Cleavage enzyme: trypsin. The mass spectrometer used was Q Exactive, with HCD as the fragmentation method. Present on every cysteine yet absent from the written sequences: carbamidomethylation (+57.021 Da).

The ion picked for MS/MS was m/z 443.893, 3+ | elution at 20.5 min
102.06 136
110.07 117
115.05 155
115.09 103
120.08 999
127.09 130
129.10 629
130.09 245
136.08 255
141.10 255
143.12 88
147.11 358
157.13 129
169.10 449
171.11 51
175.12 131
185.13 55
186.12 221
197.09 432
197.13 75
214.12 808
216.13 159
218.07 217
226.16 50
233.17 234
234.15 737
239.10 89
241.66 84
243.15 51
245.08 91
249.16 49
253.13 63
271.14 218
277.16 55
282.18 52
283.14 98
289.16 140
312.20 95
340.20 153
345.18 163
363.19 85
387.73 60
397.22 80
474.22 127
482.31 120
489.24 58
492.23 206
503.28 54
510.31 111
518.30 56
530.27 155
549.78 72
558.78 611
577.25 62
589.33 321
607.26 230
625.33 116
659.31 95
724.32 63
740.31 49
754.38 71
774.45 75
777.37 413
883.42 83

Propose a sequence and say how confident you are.
#1 VNPK[+114.0429]GLDEESK (confidence 99%)

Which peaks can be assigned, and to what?
214.12 b2 | 234.15 y2 | 129.10 y1-H2O | 558.78 y9 2+ | 197.09 b2-NH3 | 777.37 y7 | 147.11 y1 | 130.09 y1-NH3 | 607.26 y5 | 186.12 a2 | 492.23 y4 | 345.18 y3-H2O | 216.13 y2-H2O | 340.20 int PK[+114.0429] | 102.06 Imm-E | 474.22 y4-H2O | 625.33 int PK[+114.0429]GLD | 510.31 int PK[+114.0429]GL | 312.20 int PK[+114.0429]-CO | 245.08 int DE | 143.12 int GL-CO | 363.19 y3 | 397.22 int PK[+114.0429]G | 549.78 y9-H2O 2+ | 754.38 int PK[+114.0429]GLDE | 277.16 b4 2+ | 171.11 int GL

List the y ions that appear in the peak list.
y1, y2, y3, y4, y5, y7 and y9.

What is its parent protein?
Speckle-type POZ protein (SPOP, O43791), residues 71 to 81.

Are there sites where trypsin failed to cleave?
Missed sites: 0.

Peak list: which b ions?
b2 and b4.